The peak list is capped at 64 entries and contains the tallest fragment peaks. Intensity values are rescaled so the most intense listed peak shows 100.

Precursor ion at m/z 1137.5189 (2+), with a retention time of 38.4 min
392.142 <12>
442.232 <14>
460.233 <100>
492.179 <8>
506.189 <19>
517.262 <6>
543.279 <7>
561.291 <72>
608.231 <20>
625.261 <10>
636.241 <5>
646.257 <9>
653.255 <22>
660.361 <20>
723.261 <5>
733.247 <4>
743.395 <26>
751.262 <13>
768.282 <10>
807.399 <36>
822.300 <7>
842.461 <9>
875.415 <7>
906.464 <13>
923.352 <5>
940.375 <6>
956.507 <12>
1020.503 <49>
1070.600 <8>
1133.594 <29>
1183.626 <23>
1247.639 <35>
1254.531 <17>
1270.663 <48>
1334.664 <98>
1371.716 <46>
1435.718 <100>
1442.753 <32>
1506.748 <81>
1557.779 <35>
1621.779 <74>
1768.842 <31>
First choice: FEDNFDATSNLNVM[+15.9949]VTPTDK
Assignment confidence: high
Formula: C97H148N24O37S; Calculated monoisotopic mass: 2273.0158 Da; Precursor mass error: +3.3 ppm; Share of listed intensity explained: 92%; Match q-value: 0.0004; Protein: Oxygen-evolving enhancer protein 2-1, chloroplastic (PSBP1, Q42029); Observed mass: 2273.023 Da
Annotation:
392.142 <12> = b3
442.232 <14> = y4-18
460.233 <100> = y4
492.179 <8> = ?
506.189 <19> = b4
517.262 <6> = ?
543.279 <7> = y5-18
561.291 <72> = y5
608.231 <20> = ?
625.261 <10> = a5
636.241 <5> = b5-17
646.257 <9> = ?
653.255 <22> = b5
660.361 <20> = y6
723.261 <5> = ?
733.247 <4> = ?
743.395 <26> = y7-64
751.262 <13> = b6-17
768.282 <10> = b6
807.399 <36> = y7
822.300 <7> = b7-17
842.461 <9> = y8-64
875.415 <7> = ?
906.464 <13> = y8
923.352 <5> = b8-17
940.375 <6> = b8
956.507 <12> = y9-64
1020.503 <49> = y9
1070.600 <8> = ?
1133.594 <29> = y10
1183.626 <23> = ?
1247.639 <35> = y11
1254.531 <17> = b11
1270.663 <48> = y12-64
1334.664 <98> = y12
1371.716 <46> = y13-64
1435.718 <100> = y13
1442.753 <32> = y14-64
1506.748 <81> = y14
1557.779 <35> = y15-64
1621.779 <74> = y15
1768.842 <31> = y16

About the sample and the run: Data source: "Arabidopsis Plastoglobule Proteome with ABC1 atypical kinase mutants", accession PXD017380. Sample from Arabidopsis thaliana. Sample details: strain: Col-0; time: 2.5 weeks growth; medium: soil, 16 hour photoperiod. Proteolysis was carried out with trypsin. The mass spectrometer used for acquisition was Q Exactive.